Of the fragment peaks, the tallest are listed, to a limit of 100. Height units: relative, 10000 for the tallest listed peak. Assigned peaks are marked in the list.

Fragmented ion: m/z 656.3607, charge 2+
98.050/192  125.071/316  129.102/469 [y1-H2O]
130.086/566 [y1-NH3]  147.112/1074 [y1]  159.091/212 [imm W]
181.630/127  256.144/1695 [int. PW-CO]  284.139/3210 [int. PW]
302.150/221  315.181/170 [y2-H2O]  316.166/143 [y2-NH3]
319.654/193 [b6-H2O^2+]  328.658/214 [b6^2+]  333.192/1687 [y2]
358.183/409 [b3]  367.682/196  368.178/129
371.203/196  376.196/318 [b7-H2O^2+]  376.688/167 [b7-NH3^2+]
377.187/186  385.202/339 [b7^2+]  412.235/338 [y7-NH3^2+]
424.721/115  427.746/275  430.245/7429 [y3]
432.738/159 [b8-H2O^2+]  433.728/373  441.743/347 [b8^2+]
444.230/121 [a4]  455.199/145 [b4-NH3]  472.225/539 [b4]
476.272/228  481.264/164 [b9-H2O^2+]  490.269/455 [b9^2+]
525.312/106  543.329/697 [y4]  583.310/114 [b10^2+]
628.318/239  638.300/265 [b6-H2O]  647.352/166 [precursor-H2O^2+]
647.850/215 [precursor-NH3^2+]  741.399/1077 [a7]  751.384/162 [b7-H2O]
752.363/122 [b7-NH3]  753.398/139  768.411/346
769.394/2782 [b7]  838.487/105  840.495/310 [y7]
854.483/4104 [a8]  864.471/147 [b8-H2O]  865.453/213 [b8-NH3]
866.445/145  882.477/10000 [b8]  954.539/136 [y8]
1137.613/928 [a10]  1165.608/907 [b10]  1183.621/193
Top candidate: SNRNPSLLPWK
ID confidence: very strong
Alternative assignments: none found
Modified residues: none
Formula: C59H94N18O16
Precursor mass error: -2.0 ppm
Explained intensity: 92%
Cleavages seen: 7 of 10

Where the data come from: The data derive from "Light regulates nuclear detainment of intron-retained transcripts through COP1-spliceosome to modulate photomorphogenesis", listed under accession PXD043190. The biological material was derived from Arabidopsis thaliana. Sample conditions: genotype: DCS2 overexpression (YFP tag); treatment: immunoprecipitation bait DCS2 (YFP tag). Protein cleavage by trypsin. Which instrument and fragmentation? Orbitrap Fusion and HCD.